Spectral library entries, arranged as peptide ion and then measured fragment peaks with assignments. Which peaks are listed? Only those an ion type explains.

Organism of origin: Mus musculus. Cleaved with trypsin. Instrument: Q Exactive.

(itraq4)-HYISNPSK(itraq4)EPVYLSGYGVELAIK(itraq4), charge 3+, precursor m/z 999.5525
110.071   17 = Imm-H
136.075   23 = Imm-Y
145.108   32 = tag ion
169.133   10 = int(PV-28)
197.128   9 = int(PV)
282.168   21 = b1
286.139   6 = int(GVE)
291.215   100 = y1
360.191   10 = int(PVY)
402.247   6 = int(K(itraq4)E)
404.298   53 = y2
445.231   31 = b2
457.288   16 = int(PSK(itraq4))
475.334   34 = y3
558.313   13 = b3
586.332   22 = int(PSK(itraq4)E)
588.423   11 = y4
672.860   14 = b9^2
717.464   13 = y5
721.392   17 = b10^2
759.395   13 = b5
770.922   10 = b11^2
852.452   13 = b12^2
873.551   10 = y7
900.487   8 = b13-17^2
1180.678   14 = y10
Match confidence: secure, 99%

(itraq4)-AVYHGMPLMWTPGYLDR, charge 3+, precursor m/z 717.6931
104.053   6 = Imm-M
110.071   33 = Imm-H
136.076   20 = Imm-Y
145.109   19 = tag ion
155.081   13 = int(PG)
159.092   36 = Imm-W
175.119   59 = y1
183.149   41 = int(PL-28)
211.144   29 = int(PL)
216.145   11 = b1
273.120   7 = y2-17
287.219   6 = a2
290.148   5 = y2
308.172   53 = b4^2
315.214   28 = b2
318.144   18 = int(PGY)
336.683   100 = b5^2
342.184   8 = int(MPL)
360.687   6 = y6^2
402.203   42 = b6^2
403.233   10 = y3
450.283   18 = a3
450.730   8 = b7^2
451.230   8 = b7^2+i
478.278   44 = b3
507.271   10 = b8^2
507.773   12 = b8^2+i
546.254   6 = int(PGYLD)
587.344   15 = a4
615.338   14 = b4
623.315   20 = y5
672.360   49 = b5
703.344   9 = y6-17
720.367   71 = y6
775.405   11 = a6
803.399   33 = b6
821.415   19 = y7
1007.493   23 = y8
1008.497   25 = y8+i
1138.535   11 = y9
Match confidence: secure, 99%

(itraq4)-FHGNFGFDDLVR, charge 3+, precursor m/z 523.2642
110.071   28 = Imm-H
120.081   100 = Imm-F
145.108   33 = tag ion
158.092   8 = y1-17
175.119   58 = y1
215.122   13 = b2^2
243.632   8 = b3^2
292.177   10 = b1
300.654   25 = b4^2
387.271   38 = y3
402.699   7 = b6^2
502.298   24 = y4
600.300   21 = b4
617.325   33 = y5
764.394   18 = y6
804.389   6 = b6
821.415   30 = y7
Match confidence: secure, 99%

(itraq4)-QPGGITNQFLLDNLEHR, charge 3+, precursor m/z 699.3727
110.071   100 = Imm-H
120.081   72 = Imm-F
145.108   97 = tag ion
175.119   77 = y1
273.168   30 = b1
312.177   23 = y2
484.263   22 = b4
597.349   33 = b5
668.347   31 = y5
783.374   25 = y6
896.461   27 = y7
1009.546   22 = y8
Match confidence: secure, 99%

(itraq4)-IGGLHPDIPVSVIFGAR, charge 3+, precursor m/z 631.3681
110.071   31 = Imm-H
120.081   24 = Imm-F
145.108   13 = tag ion
158.092   6 = y1-17
169.134   16 = int(PV-28)
175.119   24 = y1
185.092   10 = int(PD-28)
197.128   8 = int(PV)
213.087   44 = int(PD)
258.193   8 = b1
266.150   5 = int(PVS-18)
284.161   9 = int(PVS)
311.693   17 = b5^2
326.170   5 = int(PDI)
372.236   21 = b3
383.229   8 = int(PVSV)
417.733   82 = b7^2
433.220   7 = y4-17
450.246   9 = y4
457.325   25 = a4
474.276   10 = b8^2
485.321   59 = b4
563.330   13 = y5
594.385   25 = a5
622.380   28 = b5
662.399   6 = y6
749.430   38 = y7
834.459   14 = b7
848.500   19 = y8
945.551   100 = y9
1058.635   12 = y10
1173.663   6 = y11
1270.714   9 = y12
Match confidence: secure, 99%

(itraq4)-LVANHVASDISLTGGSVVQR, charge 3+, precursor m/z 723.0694
110.071   56 = Imm-H
145.108   7 = tag ion
158.092   3 = y1-17
173.129   6 = int(IS-28)
175.119   22 = y1
201.123   6 = int(IS)
228.134   5 = int(VQ)
230.198   4 = a1
258.193   11 = b1
274.103   3 = int(ASD)
286.151   10 = y2-17
301.151   3 = int(GGSV)
303.177   6 = y2
331.690   4 = b5-17^2
340.204   99 = b5^2
357.262   9 = b2
385.219   7 = y3-17
389.738   30 = b6^2
402.245   7 = y3
422.215   4 = int(VANH)
425.257   22 = b7^2
428.299   22 = b3
459.768   6 = b8-18^2
468.773   5 = b8^2
501.315   5 = y4
514.347   9 = a4
517.281   11 = b9-18^2
526.286   50 = b9^2
542.342   100 = b4
588.346   5 = y5
617.339   12 = b11-18^2
626.347   4 = b11^2
645.368   11 = y6
651.406   18 = a5
662.376   6 = b5-17
679.401   44 = b5
685.364   3 = y7-17
702.390   43 = y7
778.470   9 = b6
785.428   3 = y8-18
803.437   52 = y8
849.507   4 = b7
916.521   19 = y9
985.543   4 = y10-18
1003.553   37 = y10
1051.567   7 = b9
1116.637   13 = y11
1231.665   5 = y12
1318.696   8 = y13
1389.734   12 = y14
Match confidence: secure, 99%